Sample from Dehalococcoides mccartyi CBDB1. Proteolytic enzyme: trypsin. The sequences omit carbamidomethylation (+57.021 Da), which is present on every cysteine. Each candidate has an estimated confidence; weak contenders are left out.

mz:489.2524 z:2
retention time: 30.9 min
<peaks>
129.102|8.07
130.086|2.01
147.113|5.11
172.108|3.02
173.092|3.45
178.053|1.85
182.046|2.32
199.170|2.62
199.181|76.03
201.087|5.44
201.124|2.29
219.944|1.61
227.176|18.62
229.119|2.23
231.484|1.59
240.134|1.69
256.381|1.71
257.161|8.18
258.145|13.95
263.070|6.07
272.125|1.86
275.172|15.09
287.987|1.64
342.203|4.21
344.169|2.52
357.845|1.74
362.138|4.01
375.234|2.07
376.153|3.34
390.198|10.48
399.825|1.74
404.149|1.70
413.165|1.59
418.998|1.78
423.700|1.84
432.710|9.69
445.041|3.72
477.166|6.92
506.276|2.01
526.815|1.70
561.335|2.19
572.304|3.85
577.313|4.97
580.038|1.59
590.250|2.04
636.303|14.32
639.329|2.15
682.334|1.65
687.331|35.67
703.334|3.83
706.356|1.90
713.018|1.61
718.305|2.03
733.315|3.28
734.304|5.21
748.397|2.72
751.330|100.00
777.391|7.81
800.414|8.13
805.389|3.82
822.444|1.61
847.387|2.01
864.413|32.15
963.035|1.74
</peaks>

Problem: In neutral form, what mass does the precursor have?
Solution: In daltons, 976.490, from (m/z − 1.00728) × 2.

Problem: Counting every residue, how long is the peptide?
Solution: It contains 8 residues.

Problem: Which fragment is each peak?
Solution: 147.11 y1, 275.17 y2, 390.20 y3, 636.30 y5, 751.33 y6, 864.41 y7, 432.71 y7 2+, 227.18 b2, 342.20 b3, 703.33 b6, 129.10 y1-H2O, 130.09 y1-NH3, 257.16 y2-H2O, 258.15 y2-NH3, 572.30 y5-CH4SO, 687.33 y6-CH4SO, 733.32 y6-H2O, 734.30 y6-NH3, 800.41 y7-CH4SO, 847.39 y7-NH3, 423.70 y7-H2O 2+, 199.18 a2, 201.12 internal LD-CO, 229.12 internal LD, 263.07 internal DM[+15.9949], 362.14 internal DM[+15.9949]V, 376.15 internal LDM[+15.9949], 477.17 internal DM[+15.9949]VD

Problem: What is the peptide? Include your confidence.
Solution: LLDM[+15.9949]VDQK
Estimated confidence: 0.99

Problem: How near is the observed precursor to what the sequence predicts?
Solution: Calculation gives m/z 489.2522, hence an error of +0.3 ppm.